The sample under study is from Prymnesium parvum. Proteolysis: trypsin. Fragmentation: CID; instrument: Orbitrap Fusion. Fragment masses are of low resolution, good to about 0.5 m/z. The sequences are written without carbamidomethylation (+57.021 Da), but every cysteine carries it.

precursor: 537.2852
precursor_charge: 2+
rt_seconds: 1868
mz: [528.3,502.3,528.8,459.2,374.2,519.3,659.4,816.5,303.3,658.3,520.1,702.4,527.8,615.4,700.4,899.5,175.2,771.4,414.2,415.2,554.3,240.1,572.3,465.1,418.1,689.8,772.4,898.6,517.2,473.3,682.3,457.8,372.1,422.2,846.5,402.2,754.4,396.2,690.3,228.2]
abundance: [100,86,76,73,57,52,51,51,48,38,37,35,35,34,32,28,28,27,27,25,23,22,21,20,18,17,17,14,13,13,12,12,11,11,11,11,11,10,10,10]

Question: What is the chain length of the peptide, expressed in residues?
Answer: Residue count: 10.

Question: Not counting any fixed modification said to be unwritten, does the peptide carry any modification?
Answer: No, none.

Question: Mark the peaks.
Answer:
y1+	175.2
b3-H2O+	240.1
y2+	303.3
b4+	372.1
y3+	374.2
b5+	459.2
y4+	502.3
p-H2O++	528.3
b6-H2O+	554.3
b6+	572.3
y5+	615.4
b7-H2O+	682.3
b7+	700.4
y6+	702.4
b8-NH3+	754.4
b8+	771.4
b8+ M+1	772.4
y7+	816.5
b9+	899.5

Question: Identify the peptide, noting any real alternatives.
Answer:
#1 GSINSLQAQR (confidence 99%)

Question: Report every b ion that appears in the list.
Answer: b4, b5, b6, b7, b8 and b9.

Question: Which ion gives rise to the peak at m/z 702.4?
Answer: m/z 702.4 is identified as y6+, representing the last 6 residues (SLQAQR), charge 1+.